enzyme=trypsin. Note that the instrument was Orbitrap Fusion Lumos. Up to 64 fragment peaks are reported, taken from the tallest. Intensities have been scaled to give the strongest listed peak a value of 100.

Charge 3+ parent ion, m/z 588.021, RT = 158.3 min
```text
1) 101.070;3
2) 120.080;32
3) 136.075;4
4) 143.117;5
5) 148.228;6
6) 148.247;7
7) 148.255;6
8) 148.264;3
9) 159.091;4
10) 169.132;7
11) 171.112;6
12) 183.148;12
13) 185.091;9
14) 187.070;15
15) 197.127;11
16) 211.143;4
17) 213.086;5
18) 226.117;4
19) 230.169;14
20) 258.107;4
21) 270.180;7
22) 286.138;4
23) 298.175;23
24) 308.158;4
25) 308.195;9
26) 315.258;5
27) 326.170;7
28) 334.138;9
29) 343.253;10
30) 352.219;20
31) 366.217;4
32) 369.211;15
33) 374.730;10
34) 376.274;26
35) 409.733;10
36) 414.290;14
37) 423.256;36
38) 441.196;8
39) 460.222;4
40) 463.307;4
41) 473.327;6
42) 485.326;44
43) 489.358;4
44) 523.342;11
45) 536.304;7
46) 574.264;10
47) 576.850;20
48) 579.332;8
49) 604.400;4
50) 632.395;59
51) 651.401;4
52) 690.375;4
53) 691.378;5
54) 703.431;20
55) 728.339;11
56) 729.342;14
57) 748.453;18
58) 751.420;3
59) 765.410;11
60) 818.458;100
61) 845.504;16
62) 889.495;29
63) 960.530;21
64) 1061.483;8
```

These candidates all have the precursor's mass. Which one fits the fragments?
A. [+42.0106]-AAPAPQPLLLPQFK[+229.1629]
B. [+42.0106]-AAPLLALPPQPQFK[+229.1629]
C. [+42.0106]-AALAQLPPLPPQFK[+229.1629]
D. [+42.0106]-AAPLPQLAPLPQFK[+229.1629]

Answer: C ([+42.0106]-AALAQLPPLPPQFK[+229.1629]). Matched b and y ions by option: 6 for A, 6 for B, 11 for C and 6 for D.

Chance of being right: 99%
Marked peaks:
y1: 376.27
y2: 523.34
y3: 651.40
y4: 748.45
y4^2: 374.73
y5: 845.50
y5^2: 423.26
y8^2: 576.85
b2: 185.09
b3: 298.18
b4: 369.21
y4-NH3^2: 366.22
b7-NH3: 690.38
a3: 270.18
int LPP: 308.20
imm. Q: 101.07
imm. F: 120.08
tag ion: 230.17